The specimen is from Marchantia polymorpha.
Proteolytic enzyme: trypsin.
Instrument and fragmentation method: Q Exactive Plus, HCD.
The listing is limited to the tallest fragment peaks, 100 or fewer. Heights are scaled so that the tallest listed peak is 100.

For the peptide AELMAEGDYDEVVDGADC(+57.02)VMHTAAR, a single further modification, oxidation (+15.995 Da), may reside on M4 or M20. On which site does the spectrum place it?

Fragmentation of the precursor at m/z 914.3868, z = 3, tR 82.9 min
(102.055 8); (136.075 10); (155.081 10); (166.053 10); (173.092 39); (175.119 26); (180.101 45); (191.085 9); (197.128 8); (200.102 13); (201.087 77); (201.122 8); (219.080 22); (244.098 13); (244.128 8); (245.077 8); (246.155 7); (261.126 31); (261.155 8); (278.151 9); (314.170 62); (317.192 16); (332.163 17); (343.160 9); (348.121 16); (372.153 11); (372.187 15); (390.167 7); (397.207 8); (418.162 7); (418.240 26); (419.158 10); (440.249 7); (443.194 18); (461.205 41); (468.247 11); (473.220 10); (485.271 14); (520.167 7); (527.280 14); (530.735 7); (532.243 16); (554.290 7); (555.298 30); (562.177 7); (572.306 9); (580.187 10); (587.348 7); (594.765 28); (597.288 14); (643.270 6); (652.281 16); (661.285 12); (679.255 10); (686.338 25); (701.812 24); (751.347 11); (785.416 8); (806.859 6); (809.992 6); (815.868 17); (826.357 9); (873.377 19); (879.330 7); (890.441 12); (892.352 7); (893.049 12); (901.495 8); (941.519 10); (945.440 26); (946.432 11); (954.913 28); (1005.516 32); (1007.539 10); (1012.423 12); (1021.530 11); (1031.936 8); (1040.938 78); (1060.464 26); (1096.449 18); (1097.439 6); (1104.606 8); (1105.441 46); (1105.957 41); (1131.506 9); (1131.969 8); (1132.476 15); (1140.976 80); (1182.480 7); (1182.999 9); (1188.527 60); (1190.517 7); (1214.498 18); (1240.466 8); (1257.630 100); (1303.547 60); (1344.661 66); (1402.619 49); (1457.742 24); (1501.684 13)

The modification is placed on M4, which gives AELM(+15.99)AEGDYDEVVDGADC(+57.02)VMHTAAR. The ion evidence from y19^2+ at 1040.938, y21^2+ at 1140.976 and y11 at 1188.527 matches a modified M4 and not a modification on M20.

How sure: near certain, 99%
Fragment matches:
- 102.055: immonium E
- 136.075: immonium Y
- 173.092: a2
- 175.119: y1
- 191.085: internal M(+15.99)A-CO
- 201.087: b2
- 219.080: internal M(+15.99)A
- 244.128: internal TAA
- 245.077: internal DE
- 246.155: y2
- 261.126: internal LM(+15.99)
- 278.151: y5^2+
- 314.170: b3
- 317.192: y3
- 332.163: internal LM(+15.99)A
- 343.160: internal VDGA
- 348.121: internal M(+15.99)AE
- 390.167: internal ELM(+15.99)
- 397.207: b4-CH4SO
- 418.240: y4
- 443.194: b4-H2O
- 461.205: b4
- 468.247: b5-CH4SO
- 473.220: y8^2+
- 530.735: y9^2+
- 532.243: b5
- 555.298: y5
- 594.765: y11^2+
- 597.288: b6-CH4SO
- 643.270: b6-H2O
- 652.281: y12^2+
- 661.285: b6
- 686.338: y6
- 701.812: y13^2+
- 751.347: y14^2+
- 806.859: y15-H2O^2+
- 815.868: y15^2+
- 873.377: y16^2+
- 893.049: parent-CH4SO^3+
- 945.440: y8
- 954.913: y17^2+
- 1012.423: y18^2+
- 1031.936: y19-H2O^2+
- 1040.938: y19^2+
- 1060.464: y9
- 1096.449: y20-H2O^2+
- 1131.506: y10
- 1131.969: y21-H2O^2+
- 1132.476: y21-H2O^2+ M+1
- 1140.976: y21^2+
- 1188.527: y11
- 1214.498: y22^2+
- 1240.466: b11
- 1303.547: y12
- 1402.619: y13
- 1501.684: y14